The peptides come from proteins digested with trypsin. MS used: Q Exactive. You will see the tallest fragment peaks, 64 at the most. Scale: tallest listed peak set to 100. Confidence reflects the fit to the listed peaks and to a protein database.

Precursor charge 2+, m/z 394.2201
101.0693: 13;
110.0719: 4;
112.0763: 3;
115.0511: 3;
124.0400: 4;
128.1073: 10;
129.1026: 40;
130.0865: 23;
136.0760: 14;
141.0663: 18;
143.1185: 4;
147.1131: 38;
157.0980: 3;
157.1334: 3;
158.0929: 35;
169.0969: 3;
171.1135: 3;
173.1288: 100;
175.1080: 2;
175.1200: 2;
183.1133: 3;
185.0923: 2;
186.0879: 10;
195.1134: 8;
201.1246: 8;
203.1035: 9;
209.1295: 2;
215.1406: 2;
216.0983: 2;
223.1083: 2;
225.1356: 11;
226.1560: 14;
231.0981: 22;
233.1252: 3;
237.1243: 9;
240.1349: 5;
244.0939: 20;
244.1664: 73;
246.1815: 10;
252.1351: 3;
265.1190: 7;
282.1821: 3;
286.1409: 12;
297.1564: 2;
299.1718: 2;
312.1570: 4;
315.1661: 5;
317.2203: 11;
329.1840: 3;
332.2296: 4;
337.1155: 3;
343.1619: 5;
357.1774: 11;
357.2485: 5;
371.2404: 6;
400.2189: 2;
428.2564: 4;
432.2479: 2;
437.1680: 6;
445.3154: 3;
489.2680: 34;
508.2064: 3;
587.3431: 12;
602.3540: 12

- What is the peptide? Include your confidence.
  1. NALGDAVK (very strong)

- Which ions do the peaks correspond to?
  y1-H2O+ = 129.1026; y1-NH3+ = 130.0865; y1+ = 147.1131; a2+ = 158.0929; b2+ = 186.0879; internal GDA = 244.0939; y2+ = 246.1815; internal LGD = 286.1409; b3+ = 299.1718; y3+ = 317.2203; internal GDAV = 343.1619; internal ALGD = 357.1774; y4+ = 432.2479; y5+ = 489.2680; y6+ = 602.3540